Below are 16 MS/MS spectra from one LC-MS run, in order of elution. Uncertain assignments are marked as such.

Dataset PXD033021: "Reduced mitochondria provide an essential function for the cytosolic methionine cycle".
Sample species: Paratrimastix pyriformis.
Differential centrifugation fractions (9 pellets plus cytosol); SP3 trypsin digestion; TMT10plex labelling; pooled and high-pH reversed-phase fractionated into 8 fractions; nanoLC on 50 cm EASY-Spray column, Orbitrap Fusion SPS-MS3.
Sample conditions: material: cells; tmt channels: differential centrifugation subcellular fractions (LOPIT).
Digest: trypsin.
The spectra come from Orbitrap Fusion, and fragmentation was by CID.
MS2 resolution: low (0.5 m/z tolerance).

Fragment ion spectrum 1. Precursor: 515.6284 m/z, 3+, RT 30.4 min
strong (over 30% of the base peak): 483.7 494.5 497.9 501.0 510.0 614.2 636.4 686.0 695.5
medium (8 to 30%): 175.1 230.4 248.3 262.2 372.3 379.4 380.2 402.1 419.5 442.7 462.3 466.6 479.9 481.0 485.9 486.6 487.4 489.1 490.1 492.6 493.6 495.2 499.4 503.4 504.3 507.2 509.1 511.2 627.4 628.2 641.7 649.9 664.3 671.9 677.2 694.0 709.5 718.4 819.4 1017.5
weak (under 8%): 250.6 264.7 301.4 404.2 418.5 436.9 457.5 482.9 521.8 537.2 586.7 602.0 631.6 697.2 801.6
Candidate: [+229.1629]-AARPTTSQQTVR
Confidence: 95%
Calculated monoisotopic mass: 1543.8633 Da
Precursor error: +0.0 ppm
Explained intensity: 23%
Order not fixed by the main ion series: P4-T5, Q9-T10
Explained peaks: 175.1 is y1+, 264.7 is b3++, 301.4 is b1+, 372.3 is b2+, 503.4 is y4+, 521.8 is b8++, 627.4 is b10-H2O++, 631.6 is y5+, 636.4 is b10++, 686.0 is b11++, 718.4 is y6+, 801.6 is y7-H2O+, 819.4 is y7+, 1017.5 is y9+

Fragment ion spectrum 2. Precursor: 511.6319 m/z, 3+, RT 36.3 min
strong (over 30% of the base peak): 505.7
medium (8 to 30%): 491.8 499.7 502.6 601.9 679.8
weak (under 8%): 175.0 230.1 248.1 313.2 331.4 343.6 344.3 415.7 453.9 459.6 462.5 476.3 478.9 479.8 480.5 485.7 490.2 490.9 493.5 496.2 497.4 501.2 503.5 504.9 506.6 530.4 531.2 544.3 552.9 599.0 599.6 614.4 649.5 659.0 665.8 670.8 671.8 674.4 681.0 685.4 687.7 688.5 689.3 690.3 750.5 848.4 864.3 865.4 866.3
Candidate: [+229.1629]-IK[+229.1629]EEEDRR
Confidence: 75%
Lower-ranked matches: none of these - 25%
Explained peaks: 175.0 is y1+, 313.2 is y2-H2O+, 331.4 is y2+, 479.8 is b4++, 505.7 is parent-H2O+++, 544.3 is b5++, 601.9 is b6++, 679.8 is b7++

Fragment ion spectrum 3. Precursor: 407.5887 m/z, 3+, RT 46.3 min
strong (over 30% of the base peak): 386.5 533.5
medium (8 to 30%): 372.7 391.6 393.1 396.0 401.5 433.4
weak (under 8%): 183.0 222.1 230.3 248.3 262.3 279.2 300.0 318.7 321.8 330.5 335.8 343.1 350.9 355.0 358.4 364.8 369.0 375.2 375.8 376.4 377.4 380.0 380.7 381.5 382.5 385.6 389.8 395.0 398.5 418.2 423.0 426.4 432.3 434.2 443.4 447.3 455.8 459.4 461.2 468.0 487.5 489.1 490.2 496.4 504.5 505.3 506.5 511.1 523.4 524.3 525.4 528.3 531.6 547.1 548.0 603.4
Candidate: unknown

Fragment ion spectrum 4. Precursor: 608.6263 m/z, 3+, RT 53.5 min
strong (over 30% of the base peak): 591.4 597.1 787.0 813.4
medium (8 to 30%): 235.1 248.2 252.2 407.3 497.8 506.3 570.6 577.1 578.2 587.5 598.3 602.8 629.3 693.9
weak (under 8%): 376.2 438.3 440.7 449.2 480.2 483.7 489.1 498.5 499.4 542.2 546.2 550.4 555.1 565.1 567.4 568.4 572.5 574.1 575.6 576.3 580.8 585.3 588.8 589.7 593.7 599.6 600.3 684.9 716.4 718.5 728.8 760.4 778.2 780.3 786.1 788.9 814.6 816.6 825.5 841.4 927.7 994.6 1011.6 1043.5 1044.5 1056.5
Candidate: [+229.1629]-NHWTENPSSGFYR
Confidence: 80%
Lower-ranked matches: none of these - 20%
Explained peaks: 407.3 is y7++, 506.3 is b6++, 542.2 is y4+, 570.6 is y10-H2O++ or y10-NH3++, 602.8 is parent-H2O+++, 629.3 is y5+, 716.4 is y6+, 813.4 is y7+, 825.5 is b12++, 1011.6 is b6+, 1056.5 is y9+

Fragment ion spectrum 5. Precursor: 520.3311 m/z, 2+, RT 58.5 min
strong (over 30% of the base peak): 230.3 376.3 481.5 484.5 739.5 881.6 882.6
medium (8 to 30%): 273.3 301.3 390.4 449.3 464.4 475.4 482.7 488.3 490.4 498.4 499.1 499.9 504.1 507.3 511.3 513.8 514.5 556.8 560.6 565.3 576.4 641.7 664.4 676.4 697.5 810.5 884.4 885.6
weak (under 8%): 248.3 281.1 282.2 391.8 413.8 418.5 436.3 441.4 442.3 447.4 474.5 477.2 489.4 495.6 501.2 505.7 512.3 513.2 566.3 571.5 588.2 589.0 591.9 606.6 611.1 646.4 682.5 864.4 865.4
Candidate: not identified

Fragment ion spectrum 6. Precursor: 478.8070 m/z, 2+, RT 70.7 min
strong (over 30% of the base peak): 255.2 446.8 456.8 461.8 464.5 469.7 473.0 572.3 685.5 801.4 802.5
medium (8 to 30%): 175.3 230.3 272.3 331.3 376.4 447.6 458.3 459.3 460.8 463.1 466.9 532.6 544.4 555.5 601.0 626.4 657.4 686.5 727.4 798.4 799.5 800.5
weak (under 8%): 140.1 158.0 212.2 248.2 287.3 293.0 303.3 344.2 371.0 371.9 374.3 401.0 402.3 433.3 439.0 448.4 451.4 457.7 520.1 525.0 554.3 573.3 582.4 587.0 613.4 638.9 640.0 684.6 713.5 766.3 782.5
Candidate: [+229.1629]-TAGLLPR
Confidence: 75%
Lower-ranked matches: [+229.1629]-TAGIIPR - 10%; none of these - 15%
These differ only by I and L, which have the same mass.
Explained peaks (best match): 158.0 is y1-NH3+, 175.3 is y1+, 255.2 is y2-NH3+, 272.3 is y2+, 303.3 is a1+, 331.3 is b1+, 374.3 is a2+, 402.3 is b2+, 459.3 is b3+, 469.7 is parent-H2O++, 544.4 is a4+, 554.3 is b4-H2O+, 555.5 is y5+, 572.3 is b4+, 573.3 is b4+ isotope, 626.4 is y6+, 685.5 is b5+, 686.5 is b5+ isotope, 782.5 is b6+

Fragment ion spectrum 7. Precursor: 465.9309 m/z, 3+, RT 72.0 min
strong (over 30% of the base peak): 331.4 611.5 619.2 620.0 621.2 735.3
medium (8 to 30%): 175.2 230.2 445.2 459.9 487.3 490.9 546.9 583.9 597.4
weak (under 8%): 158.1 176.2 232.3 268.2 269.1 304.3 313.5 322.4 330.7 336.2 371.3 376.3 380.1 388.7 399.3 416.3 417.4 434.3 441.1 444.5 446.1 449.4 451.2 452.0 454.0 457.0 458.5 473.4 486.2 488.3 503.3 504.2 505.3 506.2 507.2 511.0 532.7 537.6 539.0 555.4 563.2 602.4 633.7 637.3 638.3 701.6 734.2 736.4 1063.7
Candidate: [+229.1629]-WFGDK[+229.1629]ER
Confidence: 95%
Calculated monoisotopic mass: 1394.7712 Da
Precursor error: -0.3 ppm
Explained intensity: 60%
Order not fixed by the main ion series: none
Explained peaks: 158.1 is y1-NH3+, 175.2 is y1+, 304.3 is y2+, 331.4 is y3++, 388.7 is y4++, 416.3 is b1+, 459.9 is parent-H2O+++, 490.9 is y6++, 546.9 is b5++, 563.2 is b2+, 611.5 is b6++, 620.0 is b3+, 735.3 is b4+, 736.4 is b4+ isotope

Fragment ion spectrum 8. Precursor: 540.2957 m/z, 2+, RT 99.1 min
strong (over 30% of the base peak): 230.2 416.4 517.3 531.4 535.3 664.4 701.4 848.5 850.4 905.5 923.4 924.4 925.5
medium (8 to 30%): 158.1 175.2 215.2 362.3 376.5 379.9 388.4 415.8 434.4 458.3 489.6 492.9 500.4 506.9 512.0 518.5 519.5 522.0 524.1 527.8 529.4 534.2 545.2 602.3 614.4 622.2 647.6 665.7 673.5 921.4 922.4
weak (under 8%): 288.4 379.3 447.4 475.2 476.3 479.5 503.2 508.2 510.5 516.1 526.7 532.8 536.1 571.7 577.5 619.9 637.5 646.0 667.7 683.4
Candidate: [+229.1629]-WEGVFGR
Confidence: 85%
Lower-ranked matches: none of these - 15%
Calculated monoisotopic mass: 1078.5763 Da
Precursor error: +0.5 ppm
Explained intensity: 46%
Order not fixed by the main ion series: none
Explained peaks: 158.1 is y1-NH3+, 175.2 is y1+, 215.2 is y2-NH3+, 362.3 is y3-NH3+, 379.3 is y3+, 388.4 is a1+, 416.4 is b1+, 517.3 is a2+, 531.4 is parent-H2O++, 535.3 is y5+, 545.2 is b2+, 602.3 is b3+, 664.4 is y6+, 683.4 is b4-H2O+, 701.4 is b4+, 848.5 is b5+, 905.5 is b6+

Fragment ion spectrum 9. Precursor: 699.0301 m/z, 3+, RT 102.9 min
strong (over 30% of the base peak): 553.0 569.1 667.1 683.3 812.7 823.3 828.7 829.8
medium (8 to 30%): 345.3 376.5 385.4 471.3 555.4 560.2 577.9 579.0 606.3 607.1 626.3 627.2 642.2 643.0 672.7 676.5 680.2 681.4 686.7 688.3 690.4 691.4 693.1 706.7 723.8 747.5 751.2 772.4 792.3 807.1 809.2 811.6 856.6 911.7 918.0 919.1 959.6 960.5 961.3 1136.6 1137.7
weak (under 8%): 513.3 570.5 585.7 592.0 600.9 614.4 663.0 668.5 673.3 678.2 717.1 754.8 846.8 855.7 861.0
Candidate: [+229.1629]-DPIAWFPQC[+57.0215]HTQPIR
Confidence: 98%
Calculated monoisotopic mass: 2094.0672 Da
Precursor error: +0.6 ppm
Explained intensity: 25%
Order not fixed by the main ion series: P2-I3, P7-C9, P13-R15
Explained peaks: 345.3 is b1+, 376.5 is y6++, 385.4 is y3+, 513.3 is y4+, 555.4 is b3+, 569.1 is y9++, 614.4 is y5+, 626.3 is b4+, 693.1 is parent-H2O+++, 792.3 is b11++, 812.7 is b5+, 959.6 is b6+, 1136.6 is y9+, 1137.7 is y9+ isotope

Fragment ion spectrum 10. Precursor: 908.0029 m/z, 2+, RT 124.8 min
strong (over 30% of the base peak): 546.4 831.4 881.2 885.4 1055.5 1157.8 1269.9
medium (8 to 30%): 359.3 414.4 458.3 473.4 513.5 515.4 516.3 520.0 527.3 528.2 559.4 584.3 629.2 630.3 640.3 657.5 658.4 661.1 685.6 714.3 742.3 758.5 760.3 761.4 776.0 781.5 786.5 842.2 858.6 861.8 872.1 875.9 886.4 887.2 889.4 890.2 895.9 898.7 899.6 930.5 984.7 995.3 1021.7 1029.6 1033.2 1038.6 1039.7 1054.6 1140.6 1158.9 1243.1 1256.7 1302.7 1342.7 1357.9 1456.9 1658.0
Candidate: no reliable match

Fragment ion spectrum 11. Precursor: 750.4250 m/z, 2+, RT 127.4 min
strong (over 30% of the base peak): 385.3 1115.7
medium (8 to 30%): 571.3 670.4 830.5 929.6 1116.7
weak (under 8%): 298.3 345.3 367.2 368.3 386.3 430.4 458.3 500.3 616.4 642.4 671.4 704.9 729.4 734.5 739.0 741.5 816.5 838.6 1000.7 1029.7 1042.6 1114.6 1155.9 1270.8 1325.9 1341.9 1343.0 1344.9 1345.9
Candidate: no confident match

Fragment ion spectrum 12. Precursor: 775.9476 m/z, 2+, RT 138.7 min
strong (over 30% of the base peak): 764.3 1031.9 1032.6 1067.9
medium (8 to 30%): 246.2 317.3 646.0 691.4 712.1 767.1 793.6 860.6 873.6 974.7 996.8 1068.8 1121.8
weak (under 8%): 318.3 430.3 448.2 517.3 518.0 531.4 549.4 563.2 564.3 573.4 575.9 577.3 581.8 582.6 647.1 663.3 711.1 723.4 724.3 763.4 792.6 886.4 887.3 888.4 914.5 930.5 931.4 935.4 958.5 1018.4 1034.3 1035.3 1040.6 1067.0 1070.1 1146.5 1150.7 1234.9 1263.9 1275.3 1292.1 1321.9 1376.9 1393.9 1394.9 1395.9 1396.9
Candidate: [+229.1629]-SLFNPGSFAILR
Confidence: 90%
Calculated monoisotopic mass: 1549.8820 Da
Precursor error: -0.8 ppm
Explained intensity: 18%
Order not fixed by the main ion series: G6-A9
Explained peaks: 317.3 is b1+, 430.3 is b2+, 549.4 is a3+, 577.3 is b3+, 691.4 is b4+, 763.4 is y7+, 767.1 is parent-H2O++, 860.6 is y8+, 914.5 is b7-H2O+, 974.7 is y9+, 1121.8 is y10+, 1150.7 is b9+, 1234.9 is y11+, 1376.9 is b11+

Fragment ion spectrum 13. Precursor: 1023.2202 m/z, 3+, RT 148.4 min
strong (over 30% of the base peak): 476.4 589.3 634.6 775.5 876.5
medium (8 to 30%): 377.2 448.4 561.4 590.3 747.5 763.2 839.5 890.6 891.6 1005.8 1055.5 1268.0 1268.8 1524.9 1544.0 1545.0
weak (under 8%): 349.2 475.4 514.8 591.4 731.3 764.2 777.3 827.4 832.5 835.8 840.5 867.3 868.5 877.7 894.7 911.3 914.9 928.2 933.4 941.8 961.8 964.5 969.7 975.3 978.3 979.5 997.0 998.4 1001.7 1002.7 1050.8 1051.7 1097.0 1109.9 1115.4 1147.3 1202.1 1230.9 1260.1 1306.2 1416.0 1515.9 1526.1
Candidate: [+229.1629]-TFLWLPELADGAPC[+57.0215]PPPHPLAVAAAAR
Confidence: 40%
Lower-ranked matches: none of these - 60%
Explained peaks: 634.6 is y13++, 763.2 is y15++, 827.4 is y17++, 839.5 is y9+, 840.5 is y9+ isotope, 890.6 is b5+, 891.6 is b5+ isotope, 969.7 is b6-H2O+, 1115.4 is b18++, 1268.0 is y13+, 1268.8 is y13+ isotope, 1416.0 is b10+, 1524.9 is y15+, 1526.1 is y15+ isotope, 1544.0 is b12+

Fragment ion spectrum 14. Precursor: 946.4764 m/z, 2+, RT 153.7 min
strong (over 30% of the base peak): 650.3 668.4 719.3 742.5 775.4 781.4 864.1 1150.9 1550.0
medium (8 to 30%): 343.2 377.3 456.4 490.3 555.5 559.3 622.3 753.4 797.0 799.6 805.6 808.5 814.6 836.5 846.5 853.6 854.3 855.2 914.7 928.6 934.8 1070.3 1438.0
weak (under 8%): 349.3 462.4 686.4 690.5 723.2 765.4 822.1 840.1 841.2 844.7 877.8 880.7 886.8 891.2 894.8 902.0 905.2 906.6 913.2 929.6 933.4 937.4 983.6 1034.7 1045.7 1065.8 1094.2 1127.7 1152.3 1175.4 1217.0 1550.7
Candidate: no peptide assigned

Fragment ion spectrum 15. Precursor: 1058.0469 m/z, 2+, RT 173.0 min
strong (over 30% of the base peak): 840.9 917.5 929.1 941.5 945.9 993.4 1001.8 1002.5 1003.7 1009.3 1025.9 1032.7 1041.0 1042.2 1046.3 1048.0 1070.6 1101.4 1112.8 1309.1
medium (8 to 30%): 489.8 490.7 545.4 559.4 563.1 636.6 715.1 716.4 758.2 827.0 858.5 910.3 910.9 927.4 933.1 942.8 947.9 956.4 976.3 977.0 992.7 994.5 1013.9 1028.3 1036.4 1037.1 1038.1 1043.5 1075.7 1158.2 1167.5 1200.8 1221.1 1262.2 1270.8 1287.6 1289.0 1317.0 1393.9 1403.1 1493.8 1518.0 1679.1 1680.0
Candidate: unknown

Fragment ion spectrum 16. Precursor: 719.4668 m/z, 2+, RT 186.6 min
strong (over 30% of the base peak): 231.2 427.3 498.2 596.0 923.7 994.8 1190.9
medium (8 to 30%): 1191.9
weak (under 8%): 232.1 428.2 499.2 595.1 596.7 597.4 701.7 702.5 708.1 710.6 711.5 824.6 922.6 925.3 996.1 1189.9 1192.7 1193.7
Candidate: none found